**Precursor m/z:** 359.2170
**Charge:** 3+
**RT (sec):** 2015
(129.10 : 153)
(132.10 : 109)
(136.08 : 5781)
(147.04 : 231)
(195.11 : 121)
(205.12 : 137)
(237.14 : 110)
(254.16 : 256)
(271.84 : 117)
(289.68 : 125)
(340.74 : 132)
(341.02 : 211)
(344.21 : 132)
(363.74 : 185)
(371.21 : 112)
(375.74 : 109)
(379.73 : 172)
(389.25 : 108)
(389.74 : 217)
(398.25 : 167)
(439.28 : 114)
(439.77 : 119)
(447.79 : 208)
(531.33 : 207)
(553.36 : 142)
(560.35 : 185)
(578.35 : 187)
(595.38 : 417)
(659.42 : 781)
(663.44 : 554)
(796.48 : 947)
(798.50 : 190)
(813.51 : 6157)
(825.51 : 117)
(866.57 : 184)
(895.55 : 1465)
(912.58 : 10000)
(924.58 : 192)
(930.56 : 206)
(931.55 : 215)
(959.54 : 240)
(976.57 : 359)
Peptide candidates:
1. YPRKGRISV, probability 99%
Formula: C48H82N16O12; Theoretical neutral mass: 1074.6298 Da; Mass error: -0.6 ppm; Explained intensity: 62%; Bond coverage: 5 of 8; Taxon: Homo sapiens; Neutral mass: 1074.629 Da; Residues whose order the peaks leave open: P2-R3, G5-R6, S8-V9
Labelled peaks: y8+ at 912.58, immonium Y at 136.08, y8-NH3+ at 895.55, y6+ at 659.42, internal-PRKGR at 595.38, internal-PR at 254.16, y8-H2O++ at 447.79, y5+ at 531.33, y7-NH3+ at 798.50, b6++ at 379.73, y2+ at 205.12, internal-PRKG at 439.28, b6-NH3++ at 371.21

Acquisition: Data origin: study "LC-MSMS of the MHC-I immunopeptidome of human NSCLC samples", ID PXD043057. Origin (species): Homo sapiens. Experimental condition: material: lung tumor tissue; clinical group: non-small cell lung carcinoma; extract: MHC class I immunoprecipitation (W6/32), eluted peptides. Keep in mind that nobody digested this sample with a protease before measuring it. For these measurements the instrument was orbitrap.